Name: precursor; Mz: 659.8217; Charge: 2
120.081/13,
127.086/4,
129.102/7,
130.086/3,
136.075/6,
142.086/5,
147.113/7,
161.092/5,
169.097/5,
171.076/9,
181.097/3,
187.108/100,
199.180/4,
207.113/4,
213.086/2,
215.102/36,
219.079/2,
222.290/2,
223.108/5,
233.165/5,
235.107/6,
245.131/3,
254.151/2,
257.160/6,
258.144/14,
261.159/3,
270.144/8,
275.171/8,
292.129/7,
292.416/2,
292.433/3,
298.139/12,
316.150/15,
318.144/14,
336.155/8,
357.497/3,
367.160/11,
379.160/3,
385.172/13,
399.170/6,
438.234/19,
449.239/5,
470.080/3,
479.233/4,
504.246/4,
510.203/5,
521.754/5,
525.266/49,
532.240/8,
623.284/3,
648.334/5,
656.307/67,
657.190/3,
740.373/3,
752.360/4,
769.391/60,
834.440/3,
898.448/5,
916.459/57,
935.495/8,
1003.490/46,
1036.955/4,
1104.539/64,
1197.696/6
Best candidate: DVTSFLMSYQK 0.99
Modifications: none
Error: +1.0 ppm
Explained intensity: 84%
Order not shown by the fragments: D1-V2
What each peak is: {"imm(F)": 120.081, "y1-H2O": 129.102, "y1-NH3": 130.086, "imm(Y)": 136.075, "y1": 147.113, "a2": 187.108, "int SF-CO": 207.113, "b2": 215.102, "int MS": 219.079, "int FL-CO": 233.165, "int SF": 235.107, "int LM": 245.131, "y2-H2O": 257.160, "y2-NH3": 258.144, "int FL": 261.159, "y2": 275.171, "int YQ": 292.129, "b3-H2O": 298.139, "b3": 316.150, "int TSF-H2O": 318.144, "int TSF": 336.155, "int SYQ": 379.160, "b4-H2O": 385.172, "y3": 438.234, "int TSFL": 449.239, "int SFLM": 479.233, "int MSYQ": 510.203, "y4": 525.266, "b5-H2O": 532.240, "y5": 656.307, "y6-NH3": 752.360, "y6": 769.391, "y7-H2O": 898.448, "y7": 916.459, "y8": 1003.490, "y9": 1104.539}

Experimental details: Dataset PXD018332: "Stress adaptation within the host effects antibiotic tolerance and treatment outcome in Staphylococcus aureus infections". The analysed material came from Staphylococcus aureus. Conditions of this sample: extract: insoluble protein fraction, trypsin digest. Digested with trypsin. Data acquired on Q Exactive.